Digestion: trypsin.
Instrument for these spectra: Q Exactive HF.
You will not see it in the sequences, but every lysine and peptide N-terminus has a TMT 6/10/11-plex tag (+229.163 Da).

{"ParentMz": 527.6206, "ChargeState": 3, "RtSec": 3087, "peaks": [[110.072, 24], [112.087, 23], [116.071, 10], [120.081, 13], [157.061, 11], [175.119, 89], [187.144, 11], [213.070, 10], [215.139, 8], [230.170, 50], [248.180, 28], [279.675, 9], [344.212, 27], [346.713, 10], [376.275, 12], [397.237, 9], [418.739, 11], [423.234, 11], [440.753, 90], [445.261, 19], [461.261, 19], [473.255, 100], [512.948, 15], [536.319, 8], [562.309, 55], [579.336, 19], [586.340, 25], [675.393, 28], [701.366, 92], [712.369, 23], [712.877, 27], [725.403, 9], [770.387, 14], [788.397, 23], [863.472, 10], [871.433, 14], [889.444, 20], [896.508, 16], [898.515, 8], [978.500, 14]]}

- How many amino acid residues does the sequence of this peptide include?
  It contains 11 residues.

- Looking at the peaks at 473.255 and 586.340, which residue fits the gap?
  The interval measures 113.085 and matches leucine or isoleucine (L/I), residue mass 113.084.

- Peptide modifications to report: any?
  No, none.

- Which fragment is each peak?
  175.119 (y1), 579.336 (y4), 346.713 (y5 2+), 397.237 (y6 2+), 440.753 (y7 2+), 344.212 (b1), 473.255 (b2), 586.340 (b3), 701.366 (b4), 788.397 (b5), 889.444 (b6), 461.261 (y3-NH3), 562.309 (y4-NH3), 675.393 (y5-NH3), 863.472 (y7-NH3), 978.500 (y8-NH3), 770.387 (b5-H2O), 871.433 (b6-H2O), 445.261 (a2), 187.144 (TL-CO internal), 215.139 (TL internal), 112.087 (immonium R-NH3), 120.081 (immonium F), 230.170 (intact tag)

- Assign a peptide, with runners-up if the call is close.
  NEIDSTLTFRR
How sure: firm
Other possibilities: none

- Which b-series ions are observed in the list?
  b1, b2, b3, b4, b5 and b6.